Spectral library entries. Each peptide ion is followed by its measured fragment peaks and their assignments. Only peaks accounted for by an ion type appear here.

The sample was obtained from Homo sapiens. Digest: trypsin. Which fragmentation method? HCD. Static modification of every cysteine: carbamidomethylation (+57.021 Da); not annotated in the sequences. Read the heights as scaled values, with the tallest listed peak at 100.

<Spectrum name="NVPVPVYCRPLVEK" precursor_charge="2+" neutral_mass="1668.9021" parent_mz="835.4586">
<mz_values>129.10 130.09 147.11 169.13 186.12 197.13 214.12 258.15 276.16 311.17 375.22 585.36 622.33 630.84 676.32 728.90 1064.55 1260.68 1456.80</mz_values>
<intensity_values>8 4 8 56 77 37 28 8 6 20 5 3 4 65 5 11 25 100 53</intensity_values>
<ann>"y1-H2O" "y1-NH3" "y1" "int VP-CO" "a2" "int VP" "b2" "y2-H2O" "y2" "b3" "y3" "y5" "y10-NH3 2+" "y10 2+" "int PVYCR" "y12 2+" "y8" "y10" "y12"</ann>
</Spectrum>
Est. probability: 99%